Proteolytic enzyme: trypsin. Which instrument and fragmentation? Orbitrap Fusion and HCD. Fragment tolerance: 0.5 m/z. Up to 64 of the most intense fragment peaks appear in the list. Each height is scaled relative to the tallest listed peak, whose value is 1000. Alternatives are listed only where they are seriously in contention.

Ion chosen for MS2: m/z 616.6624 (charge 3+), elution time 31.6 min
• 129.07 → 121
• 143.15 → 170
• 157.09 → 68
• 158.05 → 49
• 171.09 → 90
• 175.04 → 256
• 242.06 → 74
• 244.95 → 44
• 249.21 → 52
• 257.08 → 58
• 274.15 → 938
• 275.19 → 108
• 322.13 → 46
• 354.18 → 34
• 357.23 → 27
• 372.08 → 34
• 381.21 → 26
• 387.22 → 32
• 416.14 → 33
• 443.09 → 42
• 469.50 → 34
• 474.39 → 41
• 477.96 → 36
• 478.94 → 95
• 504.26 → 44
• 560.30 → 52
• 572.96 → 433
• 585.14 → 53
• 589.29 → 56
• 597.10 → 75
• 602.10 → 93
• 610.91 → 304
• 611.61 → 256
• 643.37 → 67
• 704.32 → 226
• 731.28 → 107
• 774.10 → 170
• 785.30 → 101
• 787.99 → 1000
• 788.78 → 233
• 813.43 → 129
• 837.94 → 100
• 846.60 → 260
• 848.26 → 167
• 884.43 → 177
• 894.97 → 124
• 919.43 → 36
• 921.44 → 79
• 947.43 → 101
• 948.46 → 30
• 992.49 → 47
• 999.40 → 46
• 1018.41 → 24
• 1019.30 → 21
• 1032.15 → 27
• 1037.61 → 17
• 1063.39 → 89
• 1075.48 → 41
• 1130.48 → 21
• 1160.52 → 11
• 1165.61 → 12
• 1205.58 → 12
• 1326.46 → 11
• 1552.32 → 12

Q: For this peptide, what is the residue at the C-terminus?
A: Arginine, i.e. R.

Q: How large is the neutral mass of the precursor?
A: A neutral mass of 1846.965 Da follows from (m/z − 1.00728) × 3.

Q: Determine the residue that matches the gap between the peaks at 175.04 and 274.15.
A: Spacing 99.11 -> valine (V), residue mass 99.07.

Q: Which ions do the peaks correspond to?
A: [(129.07, "a1"), (157.09, "y1-H2O"), (175.04, "y1"), (257.08, "y2-NH3"), (274.15, "y2"), (381.21, "b7^2"), (387.22, "y6^2"), (474.39, "b9^2"), (504.26, "y4"), (572.96, "y11^2"), (589.29, "b5"), (610.91, "precursor-H2O^3"), (643.37, "y5-NH3"), (704.32, "b6"), (787.99, "b15^2"), (813.43, "y7-NH3"), (846.60, "y16^2"), (848.26, "b8"), (884.43, "y8-NH3"), (947.43, "b9"), (948.46, "b9+i"), (1018.41, "b10"), (1075.48, "b11")]

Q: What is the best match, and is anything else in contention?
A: RFGVEDGSVAGLRTEVR (0.99)